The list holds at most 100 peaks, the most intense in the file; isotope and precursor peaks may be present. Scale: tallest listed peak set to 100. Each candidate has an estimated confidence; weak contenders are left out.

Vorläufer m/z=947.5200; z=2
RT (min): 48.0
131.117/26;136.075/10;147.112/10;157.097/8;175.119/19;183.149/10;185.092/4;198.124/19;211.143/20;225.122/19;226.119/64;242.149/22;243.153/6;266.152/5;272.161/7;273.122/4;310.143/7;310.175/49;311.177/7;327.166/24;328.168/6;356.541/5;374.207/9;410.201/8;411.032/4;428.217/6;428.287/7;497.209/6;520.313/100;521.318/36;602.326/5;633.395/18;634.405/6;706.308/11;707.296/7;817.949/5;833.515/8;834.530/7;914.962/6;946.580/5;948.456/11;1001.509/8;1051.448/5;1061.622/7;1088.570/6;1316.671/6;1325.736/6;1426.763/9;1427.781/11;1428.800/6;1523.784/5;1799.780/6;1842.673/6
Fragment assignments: 136.075 is immonium Y | 147.112 is y1 | 183.149 is internal-LP-CO | 198.124 is internal-QP-CO | 211.143 is internal-LP | 225.122 is b2-NH3 | 226.119 is internal-QP | 242.149 is b2 | 243.153 is b2 iso1 | 310.175 is y2 | 311.177 is y2 iso1 | 327.166 is internal-PQT | 328.168 is internal-PQT iso1 | 374.207 is internal-PIY | 520.313 is y4 | 521.318 is y4 iso1 | 633.395 is y5 | 706.308 is internal-PQTTYD | 817.949 is y14-NH3^2+ | 833.515 is y7 | 1061.622 is y9 | 1325.736 is y11 | 1426.763 is y12
ID: LQPQTTYDITVLPIYK as its M+1 isotope
Confidence in the match: 0.85
Mods: none | Chemical formula: C89H141N19O26 | Backbone bonds with an ion: 9 of 15 | Precursor neutral mass: 1893.025 Da (M+1 peak) | Stretches of unproven order: L1-Q2, P3-Q4, T6-Y7, D8-I9, T10-V11, P13-I14

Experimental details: Sample origin: Homo sapiens. Experimental condition: material: lung tissue; clinical group: lung squamous cell carcinoma tumor; method: label-free LC-MS/MS, Q Exactive, basic reversed-phase fractionation; fraction: bRPLC fraction 08. The peptides result from digestion with trypsin. Fragmentation: HCD.